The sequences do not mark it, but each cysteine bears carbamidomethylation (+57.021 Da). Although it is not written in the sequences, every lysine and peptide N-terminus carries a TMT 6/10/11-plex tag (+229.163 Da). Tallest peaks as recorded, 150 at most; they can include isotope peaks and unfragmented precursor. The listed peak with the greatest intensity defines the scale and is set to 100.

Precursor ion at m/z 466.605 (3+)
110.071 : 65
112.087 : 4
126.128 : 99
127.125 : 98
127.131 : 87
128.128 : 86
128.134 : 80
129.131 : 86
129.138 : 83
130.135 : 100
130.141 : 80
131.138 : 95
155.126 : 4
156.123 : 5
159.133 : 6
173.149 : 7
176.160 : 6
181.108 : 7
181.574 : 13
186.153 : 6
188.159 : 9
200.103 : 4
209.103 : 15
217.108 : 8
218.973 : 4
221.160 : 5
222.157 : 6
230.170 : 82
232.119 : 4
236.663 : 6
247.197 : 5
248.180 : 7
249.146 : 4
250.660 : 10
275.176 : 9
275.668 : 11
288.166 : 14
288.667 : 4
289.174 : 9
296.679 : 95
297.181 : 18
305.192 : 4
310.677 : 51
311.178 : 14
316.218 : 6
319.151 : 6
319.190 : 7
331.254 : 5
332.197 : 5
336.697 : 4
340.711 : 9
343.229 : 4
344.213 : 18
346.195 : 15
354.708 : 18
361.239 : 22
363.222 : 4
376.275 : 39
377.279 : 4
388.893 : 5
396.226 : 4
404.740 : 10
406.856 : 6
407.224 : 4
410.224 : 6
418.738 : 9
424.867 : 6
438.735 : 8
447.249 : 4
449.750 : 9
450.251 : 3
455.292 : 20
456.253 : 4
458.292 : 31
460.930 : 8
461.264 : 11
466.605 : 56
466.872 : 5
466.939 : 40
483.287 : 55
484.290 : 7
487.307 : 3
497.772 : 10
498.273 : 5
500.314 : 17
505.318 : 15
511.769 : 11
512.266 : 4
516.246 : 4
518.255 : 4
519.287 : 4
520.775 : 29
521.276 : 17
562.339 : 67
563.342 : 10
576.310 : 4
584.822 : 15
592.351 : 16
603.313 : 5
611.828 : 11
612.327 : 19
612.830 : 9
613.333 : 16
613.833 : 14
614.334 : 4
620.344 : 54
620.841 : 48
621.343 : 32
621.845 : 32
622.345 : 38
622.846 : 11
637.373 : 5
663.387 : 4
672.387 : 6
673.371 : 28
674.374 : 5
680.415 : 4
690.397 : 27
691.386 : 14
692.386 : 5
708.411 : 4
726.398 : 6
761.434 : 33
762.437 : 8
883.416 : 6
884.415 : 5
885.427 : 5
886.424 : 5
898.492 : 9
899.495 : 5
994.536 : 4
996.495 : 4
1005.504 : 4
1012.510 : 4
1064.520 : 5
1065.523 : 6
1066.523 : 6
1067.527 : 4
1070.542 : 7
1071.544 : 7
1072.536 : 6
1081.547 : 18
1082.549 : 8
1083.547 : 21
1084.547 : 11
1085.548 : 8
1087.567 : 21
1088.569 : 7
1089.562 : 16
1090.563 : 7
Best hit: NRHAQGEK
Reliability: 99%
Other possibilities: none
Monoisotopic mass: 1396.7941 Da
Backbone bonds with an ion: 7 of 7
Protein match: T-complex protein 1 subunit delta (Cct4, P80315)
Residues: 482-489
Species: Mus musculus
Stretches of unproven order: none
Marked peaks:
* 110.071 = immonium H
* 112.087 = immonium R-NH3
* 126.128 = reporter
* 127.125 = reporter
* 127.131 = reporter
* 128.128 = reporter
* 128.134 = reporter
* 129.131 = reporter
* 129.138 = reporter
* 130.135 = reporter
* 130.141 = reporter
* 131.138 = reporter
* 181.108 = int HA-CO
* 200.103 = int AQ
* 209.103 = int HA
* 230.170 = tag ion
* 250.660 = b2^2
* 310.677 = b3-NH3^2
* 311.178 = b3-NH3^2 13C
* 316.218 = a1
* 319.190 = b3^2
* 336.697 = y4-H2O^2
* 344.213 = b1
* 346.195 = b4-NH3^2
* 354.708 = b4^2
* 376.275 = y1
* 377.279 = y1 13C
* 410.224 = b5-NH3^2
* 418.738 = b5^2
* 438.735 = b6-NH3^2
* 447.249 = b6^2
* 449.750 = y6^2
* 450.251 = y6^2 13C
* 460.930 = parent-NH3^3
* 461.264 = parent-NH3^3 13C
* 466.605 = parent^3
* 466.939 = parent^3 13C
* 483.287 = b2-NH3
* 484.290 = b2-NH3 13C
* 487.307 = y2-H2O
* 500.314 = b2
* 505.318 = y2
* 511.769 = b7^2
* 512.266 = b7^2 13C
* 519.287 = y7-NH3^2
* 562.339 = y3
* 563.342 = y3 13C
* 620.344 = b3-NH3
* 621.343 = b3-NH3 13C
* 637.373 = b3
* 672.387 = y4-H2O
* 673.371 = y4-NH3
* 674.374 = y4-NH3 13C
* 680.415 = a4
* 690.397 = y4
* 691.386 = b4-NH3
* 692.386 = b4-NH3 13C
* 708.411 = b4
* 761.434 = y5
* 762.437 = y5 13C
* 898.492 = y6
* 899.495 = y6 13C
* 1005.504 = b7-NH3

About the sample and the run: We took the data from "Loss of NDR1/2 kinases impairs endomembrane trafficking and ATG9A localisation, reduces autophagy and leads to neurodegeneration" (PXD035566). The sample under study is from Mus musculus. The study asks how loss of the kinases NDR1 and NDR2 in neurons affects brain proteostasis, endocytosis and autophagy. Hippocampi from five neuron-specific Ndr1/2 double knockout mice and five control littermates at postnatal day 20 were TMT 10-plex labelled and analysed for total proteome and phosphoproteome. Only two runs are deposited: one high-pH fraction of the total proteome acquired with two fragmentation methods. Sample conditions: strain: C57BL/6J background; material: hippocampus; time: postnatal day 20; extract: total proteome (phospho-enrichment flow-through), high-pH reversed-phase fraction; tmt mix: 5 control and 5 Ndr1/2 double knockout hippocampi; fraction: high-pH fraction 4. Protease for the digest: trypsin. Tandem mass spectra were obtained on Orbitrap Eclipse by means of HCD fragmentation.